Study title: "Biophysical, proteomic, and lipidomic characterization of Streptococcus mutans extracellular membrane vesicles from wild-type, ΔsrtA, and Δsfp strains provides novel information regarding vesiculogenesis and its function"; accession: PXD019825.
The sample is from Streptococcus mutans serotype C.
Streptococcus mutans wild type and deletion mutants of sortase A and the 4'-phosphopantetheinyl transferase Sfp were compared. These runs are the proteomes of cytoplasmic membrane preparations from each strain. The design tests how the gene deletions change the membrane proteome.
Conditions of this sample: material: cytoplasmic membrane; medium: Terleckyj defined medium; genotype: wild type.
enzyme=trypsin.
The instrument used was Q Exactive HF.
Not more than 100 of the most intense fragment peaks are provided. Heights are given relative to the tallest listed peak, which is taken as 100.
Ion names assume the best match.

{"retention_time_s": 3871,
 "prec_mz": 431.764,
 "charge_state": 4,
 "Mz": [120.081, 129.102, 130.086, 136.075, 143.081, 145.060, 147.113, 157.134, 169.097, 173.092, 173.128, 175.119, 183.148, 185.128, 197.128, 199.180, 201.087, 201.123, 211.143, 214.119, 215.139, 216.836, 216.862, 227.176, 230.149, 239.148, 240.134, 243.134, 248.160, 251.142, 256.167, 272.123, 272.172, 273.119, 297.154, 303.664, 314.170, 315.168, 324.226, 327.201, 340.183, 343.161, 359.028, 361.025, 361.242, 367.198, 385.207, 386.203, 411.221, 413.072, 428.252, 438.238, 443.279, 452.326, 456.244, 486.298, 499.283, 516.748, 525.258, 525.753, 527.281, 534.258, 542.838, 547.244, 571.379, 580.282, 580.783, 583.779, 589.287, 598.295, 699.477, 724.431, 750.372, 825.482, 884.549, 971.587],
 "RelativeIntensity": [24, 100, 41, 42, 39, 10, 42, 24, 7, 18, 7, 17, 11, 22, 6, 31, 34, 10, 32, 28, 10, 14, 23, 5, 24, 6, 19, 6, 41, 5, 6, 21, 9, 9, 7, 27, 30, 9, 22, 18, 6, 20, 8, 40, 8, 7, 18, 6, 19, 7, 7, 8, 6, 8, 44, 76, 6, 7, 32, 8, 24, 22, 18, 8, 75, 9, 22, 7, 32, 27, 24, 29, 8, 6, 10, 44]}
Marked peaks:
147.113  y1
248.160  y2
361.242  y3
571.379  y5
699.477  y6
884.549  y8
971.587  y9
486.298  y9 2+
542.838  y10 2+
143.081  b2
214.119  b3
343.161  b4
456.244  b5
527.281  b6
129.102  y1-H2O
130.086  y1-NH3
230.149  y2-H2O
438.238  b5-H2O
315.168  a4
428.252  a5
499.283  a6
272.123  internal AAE
273.119  internal SGQ
314.170  internal AEL
324.226  internal PLI
385.207  internal AAEL
386.203  internal ISGQ
Shortlist:
  AAAELALISGQKPLITK, probability 99%
Modified residues: none
Monoisotopic mass: 1723.0244 Da
Matched intensity: 51%
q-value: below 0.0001
Protein: Large ribosomal subunit protein uL5 (rplE, Q8DS25)
Protein positions: 54-70
Taxon: Streptococcus mutans
Measured neutral mass: 1723.027 Da
Residues the ladder does not order: G10-Q11, P13-L14